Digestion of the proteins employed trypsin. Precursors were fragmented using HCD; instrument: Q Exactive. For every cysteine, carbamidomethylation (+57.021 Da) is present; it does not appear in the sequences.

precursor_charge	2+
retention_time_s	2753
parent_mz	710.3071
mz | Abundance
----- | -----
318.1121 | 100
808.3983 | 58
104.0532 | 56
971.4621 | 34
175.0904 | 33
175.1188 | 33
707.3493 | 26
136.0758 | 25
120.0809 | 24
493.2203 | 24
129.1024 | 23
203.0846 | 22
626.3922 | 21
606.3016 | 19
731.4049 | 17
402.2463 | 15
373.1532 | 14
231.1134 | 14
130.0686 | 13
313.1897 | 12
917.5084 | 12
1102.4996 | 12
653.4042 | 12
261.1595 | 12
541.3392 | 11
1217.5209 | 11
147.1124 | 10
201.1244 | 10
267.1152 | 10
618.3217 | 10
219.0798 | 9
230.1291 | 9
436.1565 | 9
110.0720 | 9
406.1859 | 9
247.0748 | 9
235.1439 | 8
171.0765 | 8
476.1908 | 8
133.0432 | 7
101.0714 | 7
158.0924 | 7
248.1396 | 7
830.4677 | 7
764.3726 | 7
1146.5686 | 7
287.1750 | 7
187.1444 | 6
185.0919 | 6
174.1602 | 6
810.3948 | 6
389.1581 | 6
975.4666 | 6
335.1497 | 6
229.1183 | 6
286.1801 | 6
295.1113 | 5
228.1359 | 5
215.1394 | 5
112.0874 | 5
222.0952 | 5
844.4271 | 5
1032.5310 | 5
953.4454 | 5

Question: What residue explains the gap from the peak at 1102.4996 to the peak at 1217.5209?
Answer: The residue mass of aspartate (D) is 115.0269, which matches the gap of 115.0213.

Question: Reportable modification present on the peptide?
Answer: No, there is none to report.

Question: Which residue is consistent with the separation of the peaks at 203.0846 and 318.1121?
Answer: They sit 115.0275 apart, and that matches aspartate (D) (residue mass 115.0269).

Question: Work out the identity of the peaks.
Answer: 175.1188 = y1 +R, 335.1497 = y2 +C, 406.1859 = y3 +A, 493.2203 = y4 +S, 606.3016 = y5 +L, 707.3493 = y6 +T, 808.3983 = y7 +T, 971.4621 = y8 +Y, 1102.4996 = y9 +M, 1217.5209 = y10 +D, 203.0846 = b2 +MA, 318.1121 = b3 +D, 158.0924 = y1-NH3, 389.1581 = y3-NH3, 476.1908 = y4-NH3, 953.4454 = y8-H2O, 175.0904 = a2, 187.1444 = internal TL-CO, 201.1244 = internal LS, 215.1394 = internal TL, 219.0798 = internal DM-CO, 247.0748 = internal DM, 267.1152 = internal MY-CO, 295.1113 = internal MY, 104.0532 = Imm-M, 112.0874 = Imm-R-NH3, 133.0432 = Imm-C(cam), 136.0758 = Imm-Y

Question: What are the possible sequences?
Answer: MADMYTTLSACR, secure, 99%

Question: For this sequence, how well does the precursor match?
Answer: The error is +0.3 ppm relative to the theoretical m/z of 710.3069.